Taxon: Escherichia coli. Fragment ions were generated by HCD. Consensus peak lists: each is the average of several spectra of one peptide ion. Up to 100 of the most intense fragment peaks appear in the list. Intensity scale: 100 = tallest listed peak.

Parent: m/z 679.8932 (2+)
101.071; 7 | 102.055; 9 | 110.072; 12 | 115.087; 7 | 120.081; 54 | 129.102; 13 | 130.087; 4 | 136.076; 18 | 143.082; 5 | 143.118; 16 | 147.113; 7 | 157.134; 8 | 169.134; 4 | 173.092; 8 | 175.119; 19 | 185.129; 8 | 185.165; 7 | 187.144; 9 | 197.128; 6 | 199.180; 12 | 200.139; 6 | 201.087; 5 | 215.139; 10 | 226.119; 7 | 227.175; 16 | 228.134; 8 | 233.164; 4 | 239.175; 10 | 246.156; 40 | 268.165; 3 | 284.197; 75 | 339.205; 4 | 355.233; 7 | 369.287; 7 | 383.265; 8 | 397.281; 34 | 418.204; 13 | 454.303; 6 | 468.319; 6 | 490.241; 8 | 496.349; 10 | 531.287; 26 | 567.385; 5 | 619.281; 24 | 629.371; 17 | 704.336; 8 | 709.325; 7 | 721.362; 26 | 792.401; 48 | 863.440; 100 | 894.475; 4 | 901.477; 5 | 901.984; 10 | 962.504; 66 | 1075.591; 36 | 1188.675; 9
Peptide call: AVILVAAW(kyn)LGDAR
ID confidence: secure, 99%
Theoretical neutral mass: 1357.7718 Da
Intensity explained: 64%
Bonds covered: 10 of 12
Protein's organism: Escherichia coli
Assigned peaks: {"115.087": "int. AA-28", "143.082": "int. AA", "143.118": "a2", "175.119": "y1", "199.180": "int. IL-28", "227.175": "int. IL", "246.156": "y2", "284.197": "b3", "355.233": "int. LVAA", "369.287": "a4", "397.281": "b4", "418.204": "y4", "496.349": "b5", "531.287": "y5", "567.385": "b6", "704.336": "y6-17", "721.362": "y6", "792.401": "y7", "863.440": "y8", "962.504": "y9", "1075.591": "y10", "1188.675": "y11"}